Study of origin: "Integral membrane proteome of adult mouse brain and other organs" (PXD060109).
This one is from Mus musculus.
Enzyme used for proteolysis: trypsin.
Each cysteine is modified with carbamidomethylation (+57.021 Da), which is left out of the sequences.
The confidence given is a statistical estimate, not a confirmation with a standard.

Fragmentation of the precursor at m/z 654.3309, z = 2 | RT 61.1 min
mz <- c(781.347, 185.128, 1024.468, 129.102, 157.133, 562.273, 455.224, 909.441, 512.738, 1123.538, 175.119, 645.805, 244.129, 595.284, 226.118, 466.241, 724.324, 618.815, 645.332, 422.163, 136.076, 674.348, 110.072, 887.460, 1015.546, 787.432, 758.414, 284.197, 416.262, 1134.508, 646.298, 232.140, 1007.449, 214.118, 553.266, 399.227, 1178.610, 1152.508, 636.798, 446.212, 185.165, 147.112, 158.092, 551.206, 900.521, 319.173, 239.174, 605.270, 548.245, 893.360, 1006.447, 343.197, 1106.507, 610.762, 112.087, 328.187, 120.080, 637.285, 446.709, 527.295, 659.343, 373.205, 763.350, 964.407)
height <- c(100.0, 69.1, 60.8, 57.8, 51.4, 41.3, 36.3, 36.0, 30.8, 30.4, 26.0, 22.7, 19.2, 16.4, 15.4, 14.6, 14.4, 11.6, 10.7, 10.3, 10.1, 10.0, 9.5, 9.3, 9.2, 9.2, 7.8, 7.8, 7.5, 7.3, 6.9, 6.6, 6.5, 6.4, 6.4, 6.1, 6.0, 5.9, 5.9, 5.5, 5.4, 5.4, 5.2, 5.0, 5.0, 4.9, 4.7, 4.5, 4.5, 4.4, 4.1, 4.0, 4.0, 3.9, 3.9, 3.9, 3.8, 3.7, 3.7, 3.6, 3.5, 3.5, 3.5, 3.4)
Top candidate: ALVDKGEEFSGR
ID confidence: 99%
Molecular formula: C56H90N16O20; Error: -3.4 ppm; Explained intensity: 69%; From protein: Cytochrome P450 2F2 (Cyp2f2, P33267); Location: 87-98; Neutral mass: 1306.647 Da; Cleavage: one end was not made by the enzyme
Assignments: 175.119 = y_1 +R; 232.140 = y_2 +G; 319.173 = y_3 +S; 466.241 = y_4 +F; 595.284 = y_5 +E; 724.324 = y_6 +E; 781.347 = y_7 +G; 909.441 = y_8 +K; 455.224 = y_8 2+; 1024.468 = y_9 +D; 512.738 = y_9 2+; 1123.538 = y_10 +V; 562.273 = y_10 2+; 618.815 = y_11 2+ +L; 185.128 = b_2 +AL; 284.197 = b_3 +V; 399.227 = b_4 +D; 158.092 = y_1-NH3; 446.709 = y_8-NH3 2+; 1007.449 = y_9-NH3; 1106.507 = y_10-NH3; 553.266 = y_10-H2O 2+; 157.133 = a_2; 645.332 = prec-H2O 2+; 244.129 = DK internal; 328.187 = LVD internal; 343.197 = VDK internal; 112.087 = immonium R-NH3; 120.080 = immonium F